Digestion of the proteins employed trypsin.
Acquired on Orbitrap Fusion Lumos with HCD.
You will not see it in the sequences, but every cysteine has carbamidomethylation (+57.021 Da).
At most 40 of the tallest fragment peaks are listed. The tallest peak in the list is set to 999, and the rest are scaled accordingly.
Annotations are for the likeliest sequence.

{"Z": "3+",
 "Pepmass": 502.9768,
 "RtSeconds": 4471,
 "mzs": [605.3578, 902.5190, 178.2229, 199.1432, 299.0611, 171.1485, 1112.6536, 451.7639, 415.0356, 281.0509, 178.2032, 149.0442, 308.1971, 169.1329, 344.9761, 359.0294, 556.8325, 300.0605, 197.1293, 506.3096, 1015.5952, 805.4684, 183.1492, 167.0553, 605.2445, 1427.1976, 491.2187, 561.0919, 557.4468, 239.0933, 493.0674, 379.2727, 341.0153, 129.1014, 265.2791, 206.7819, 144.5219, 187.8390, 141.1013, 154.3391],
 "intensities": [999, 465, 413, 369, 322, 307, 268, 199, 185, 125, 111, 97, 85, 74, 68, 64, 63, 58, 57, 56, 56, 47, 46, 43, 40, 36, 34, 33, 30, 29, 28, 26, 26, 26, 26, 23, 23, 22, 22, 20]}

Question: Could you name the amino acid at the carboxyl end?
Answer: Arginine (R).

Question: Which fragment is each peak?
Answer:
506.3096	y4
805.4684	y6 +GK[GG]
902.5190	y7 +P
451.7639	y7^2+
1015.5952	y8 +L
1112.6536	y9 +P
556.8325	y9^2+
605.3578	y10^2+ +P
199.1432	b2 +VV
171.1485	a2
169.1329	internal VP-CO
197.1293	internal VP
308.1971	internal PPL

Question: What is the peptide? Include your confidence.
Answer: VVVPPLPGK[GG]AFLR - almost certain, 99%

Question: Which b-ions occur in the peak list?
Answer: b2.

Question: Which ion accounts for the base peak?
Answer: m/z 605.3578 is y10^2+: the last 10 residues (PPLPGKAFLR), charge 2+.

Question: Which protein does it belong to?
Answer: Sorting nexin-3 (SNX3, O60493), residues 87 to 99.

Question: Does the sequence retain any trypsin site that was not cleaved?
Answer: No site was missed.